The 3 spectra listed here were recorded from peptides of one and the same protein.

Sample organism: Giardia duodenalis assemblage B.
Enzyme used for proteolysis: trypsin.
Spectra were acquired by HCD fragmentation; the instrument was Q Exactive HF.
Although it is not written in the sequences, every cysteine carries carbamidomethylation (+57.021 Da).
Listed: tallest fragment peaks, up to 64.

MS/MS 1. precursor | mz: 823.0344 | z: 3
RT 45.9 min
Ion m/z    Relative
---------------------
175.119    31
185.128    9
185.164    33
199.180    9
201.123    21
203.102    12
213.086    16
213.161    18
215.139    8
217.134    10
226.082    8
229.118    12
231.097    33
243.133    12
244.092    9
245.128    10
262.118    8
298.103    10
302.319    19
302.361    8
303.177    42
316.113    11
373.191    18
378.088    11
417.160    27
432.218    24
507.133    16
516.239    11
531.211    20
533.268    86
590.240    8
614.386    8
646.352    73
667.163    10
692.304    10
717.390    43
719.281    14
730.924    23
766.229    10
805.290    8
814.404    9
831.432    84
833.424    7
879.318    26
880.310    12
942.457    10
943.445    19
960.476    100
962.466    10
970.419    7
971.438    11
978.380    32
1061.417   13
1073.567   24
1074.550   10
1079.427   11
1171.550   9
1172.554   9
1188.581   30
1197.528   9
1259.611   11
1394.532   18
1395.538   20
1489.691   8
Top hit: IVCGCECVTEADIENAITEGAR
Certainty: very strong
Annotation: y9 at 960.476 | y5 at 533.268 | y8 at 831.432 | y6 at 646.352 | y7 at 717.390 | y3 at 303.177 | int(TE) at 231.097 | a2 at 185.164 | b8 at 978.380 | y1 at 175.119 | y11 at 1188.581 | int(TEAD) at 417.160 | b7 at 879.318 | y4 at 432.218 | y10 at 1073.567 | int(VT) at 201.123 | b12 iso1 at 1395.538 | y9-NH3 at 943.445 | b12 at 1394.532 | b2 at 213.161 | b3 at 373.191 | int(CGCE) at 507.133 | int(TE-H2O) at 213.086 | b6 at 719.281 | b9-H2O at 1061.417 | int(IE) at 243.133 | int(TE-CO) at 203.102 | int(DI) at 229.118 | y12 at 1259.611 | b9 at 1079.427 | y5-NH3 at 516.239 | int(CGC) at 378.088 | int(EAD) at 316.113 | int(EAD-H2O) at 298.103 | y9-H2O at 942.457 | y11-NH3 iso1 at 1172.554 | int(EN) at 244.092 | y11-NH3 at 1171.550 | y8-NH3 at 814.404 | int(AI) at 185.128 | b5 at 590.240 | int(EN-H2O) at 226.082 | int(IT) at 215.139 | y14 at 1489.691

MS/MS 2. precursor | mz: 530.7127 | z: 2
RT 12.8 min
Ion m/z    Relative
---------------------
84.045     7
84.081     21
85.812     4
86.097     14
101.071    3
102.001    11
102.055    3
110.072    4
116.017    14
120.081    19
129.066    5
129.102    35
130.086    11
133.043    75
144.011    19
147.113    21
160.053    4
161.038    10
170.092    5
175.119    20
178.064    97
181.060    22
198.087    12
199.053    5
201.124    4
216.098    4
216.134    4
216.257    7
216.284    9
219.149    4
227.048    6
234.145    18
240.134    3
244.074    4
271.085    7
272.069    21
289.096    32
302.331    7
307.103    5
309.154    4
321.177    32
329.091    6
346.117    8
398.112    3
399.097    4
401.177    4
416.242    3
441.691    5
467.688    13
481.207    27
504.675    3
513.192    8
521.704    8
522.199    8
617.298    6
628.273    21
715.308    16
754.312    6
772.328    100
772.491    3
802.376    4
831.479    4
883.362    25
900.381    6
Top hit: CQGSFCSSK
Certainty: very strong
Annotation: y7 at 772.328 | a1 at 133.043 | y1-H2O at 129.102 | b2 at 289.096 | y3 at 321.177 | y4 at 481.207 | y8-NH3 at 883.362 | y1 at 147.113 | imm(K-NH3) at 84.081 | y5 at 628.273 | b2-NH3 at 272.069 | imm(F) at 120.081 | y2 at 234.145 | y6 at 715.308 | y1-NH3 at 130.086 | b3 at 346.117 | parent-H2O++ at 521.704 | parent-NH3++ at 522.199 | b2-H2O at 271.085 | imm(Q-NH3) at 84.045 | y7-H2O at 754.312 | y8 at 900.381 | b3-NH3 at 329.091 | y8-H2O++ at 441.691 | y2-H2O at 216.134 | imm(Q) at 101.071

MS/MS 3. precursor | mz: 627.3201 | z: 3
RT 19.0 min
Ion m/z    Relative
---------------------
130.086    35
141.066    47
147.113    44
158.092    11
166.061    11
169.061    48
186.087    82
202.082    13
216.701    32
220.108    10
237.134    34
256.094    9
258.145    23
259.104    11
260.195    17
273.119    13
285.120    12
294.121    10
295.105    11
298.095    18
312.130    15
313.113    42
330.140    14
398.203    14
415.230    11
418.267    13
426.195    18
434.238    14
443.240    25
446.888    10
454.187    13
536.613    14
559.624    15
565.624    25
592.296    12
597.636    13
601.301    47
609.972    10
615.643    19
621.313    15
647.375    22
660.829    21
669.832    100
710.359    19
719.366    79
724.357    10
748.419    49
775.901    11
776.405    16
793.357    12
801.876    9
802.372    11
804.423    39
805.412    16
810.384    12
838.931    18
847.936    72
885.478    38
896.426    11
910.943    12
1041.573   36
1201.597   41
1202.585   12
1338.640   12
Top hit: ANSGIVHCGVHTTQGTLK
Certainty: very strong
Annotation: y12++ at 669.832 | b2 at 186.087 | y13++ at 719.366 | y16++ at 847.936 | y7 at 748.419 | b2-NH3 at 169.061 | y11++ at 601.301 | y1 at 147.113 | b4-NH3 at 313.113 | y11 at 1201.597 | y15++ at 804.423 | y8 at 885.478 | y10 at 1041.573 | y1-NH3 at 130.086 | int(VH) at 237.134 | y16+++ at 565.624 | y8++ at 443.240 | int(SGI) at 258.145 | y6 at 647.375 | y12-H2O++ at 660.829 | y13-H2O++ at 710.359 | b5-NH3 at 426.195 | y16-H2O++ at 838.931 | int(HC) at 298.095 | y2 at 260.195 | y14++ iso1 at 776.405 | b4-H2O at 312.130 | parent-H2O+++ at 621.313 | y8-H2O++ at 434.238 | b4 at 330.140 | y15+++ at 536.613 | int(VHCG) at 454.187 | int(NS) at 202.082 | b3 at 273.119 | y4 at 418.267 | y11-H2O++ at 592.296 | a2 at 158.092 | y14++ at 775.901 | int(NSG) at 259.104 | b16-NH3++ at 802.372 | b3-NH3 at 256.094 | b16-H2O++ at 801.876

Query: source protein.
FAD dependent oxidoreductase/ glycerol-3-phosphate dehydrogenase (QR46_4223, A0A132NNZ9).

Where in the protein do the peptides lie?
ANSGIVHCGVHTTQGTLK (71-88), IVCGCECVTEADIENAITEGAR (456-477), CQGSFCSSK (493-501).

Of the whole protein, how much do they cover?
That is 49 of 1111 residues, so 4%.